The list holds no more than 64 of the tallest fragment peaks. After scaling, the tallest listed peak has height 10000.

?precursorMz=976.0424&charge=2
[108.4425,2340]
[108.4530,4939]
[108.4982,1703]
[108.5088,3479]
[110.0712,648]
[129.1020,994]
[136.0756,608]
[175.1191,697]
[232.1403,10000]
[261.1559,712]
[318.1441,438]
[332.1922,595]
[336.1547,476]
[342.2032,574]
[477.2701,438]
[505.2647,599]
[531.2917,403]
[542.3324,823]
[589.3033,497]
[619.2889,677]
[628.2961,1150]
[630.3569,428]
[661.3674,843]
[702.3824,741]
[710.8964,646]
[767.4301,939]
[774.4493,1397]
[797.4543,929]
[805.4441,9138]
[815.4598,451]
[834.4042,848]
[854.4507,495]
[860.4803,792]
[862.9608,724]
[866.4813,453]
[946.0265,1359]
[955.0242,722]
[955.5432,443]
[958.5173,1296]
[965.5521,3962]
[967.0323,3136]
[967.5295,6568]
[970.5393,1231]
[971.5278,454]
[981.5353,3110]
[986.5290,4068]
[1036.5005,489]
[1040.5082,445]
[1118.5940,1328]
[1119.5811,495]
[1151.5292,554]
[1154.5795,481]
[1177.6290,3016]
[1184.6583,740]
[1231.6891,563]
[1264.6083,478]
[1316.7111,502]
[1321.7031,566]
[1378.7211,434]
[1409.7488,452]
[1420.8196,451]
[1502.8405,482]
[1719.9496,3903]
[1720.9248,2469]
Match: LLDYIRPDVVHVLADGR
Confidence: almost certain
Modifications: none
Backbone bonds with an ion: 11 of 16
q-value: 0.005
Source protein: FeS assembly ATPase SufC (Amuc_0487, B2UNV5)
Location: 206-222
Observed mass: 1950.070 Da
Residues whose order the peaks leave open: I5-R6, P7-D8, L13-D15
Marked peaks: 175.1191 [y1], 232.1403 [y2], 531.2917 [y5], 630.3569 [y6], 866.4813 [y8], 965.5521 [y9], 1177.6290 [y11], 805.4441 [y14++], 862.9608 [y15++], 342.2032 [b3], 505.2647 [b4], 774.4493 [b6], 986.5290 [b8], 1184.6583 [b10], 1321.7031 [b11], 661.3674 [b11++], 710.8964 [b12++], 1719.9496 [b15], 860.4803 [b15++], 1316.7111 [y12-NH3], 854.4507 [y15-NH3++], 702.3824 [b12-NH3++], 477.2701 [a4], 967.0323 [p-H2O++], 967.5295 [p-NH3++], 110.0712 [imm(H)], 136.0756 [imm(Y)]

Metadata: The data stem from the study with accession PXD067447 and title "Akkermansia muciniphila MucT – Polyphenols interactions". Sample: Akkermansia muciniphila ATCC BAA-835. The sample: strain: MucT (ATCC BAA-835); material: cells; medium: basal medium; treatment: vehicle control; time: 21 h. Cleavage enzyme: trypsin. MS instrument: Orbitrap Exploris 480 | fragmentation: HCD.